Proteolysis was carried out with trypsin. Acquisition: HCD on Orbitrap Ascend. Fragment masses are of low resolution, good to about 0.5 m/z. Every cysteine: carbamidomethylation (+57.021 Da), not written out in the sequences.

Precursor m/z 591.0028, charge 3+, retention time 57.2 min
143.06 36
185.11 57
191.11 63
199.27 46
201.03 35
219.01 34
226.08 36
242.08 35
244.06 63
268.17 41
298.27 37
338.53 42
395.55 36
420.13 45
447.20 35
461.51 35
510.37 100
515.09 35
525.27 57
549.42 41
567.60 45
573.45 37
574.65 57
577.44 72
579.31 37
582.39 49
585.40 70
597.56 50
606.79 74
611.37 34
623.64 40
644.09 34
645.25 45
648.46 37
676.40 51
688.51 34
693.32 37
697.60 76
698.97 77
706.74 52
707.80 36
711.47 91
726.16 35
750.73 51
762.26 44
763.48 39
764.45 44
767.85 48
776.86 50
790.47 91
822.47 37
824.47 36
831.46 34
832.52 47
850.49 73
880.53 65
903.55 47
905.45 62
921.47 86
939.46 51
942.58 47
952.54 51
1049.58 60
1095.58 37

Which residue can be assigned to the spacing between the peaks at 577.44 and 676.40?
Gap: 98.96 | Match: valine (V) | Residue mass: 99.07

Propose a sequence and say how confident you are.
R[Label:13C(6)15N(4)]IPSIVSSPLNSPLDR[Label:13C(6)15N(4)]
Confidence: 99%
Alternative assignments: none in contention

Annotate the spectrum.
185.11 is y1, 461.51 is y8^2, 510.37 is y4, 577.44 is b5, 585.40 is precursor-H2O^3, 676.40 is b6, 711.47 is y6, 824.47 is y7, 850.49 is b8, 921.47 is y8, 1095.58 is y10

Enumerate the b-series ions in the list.
b5, b6 and b8.

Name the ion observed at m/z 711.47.
m/z 711.47 represents y6, namely the last 6 residues (NSPLDR), charge 1+.

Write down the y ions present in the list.
y1, y4, y6, y7, y8 and y10.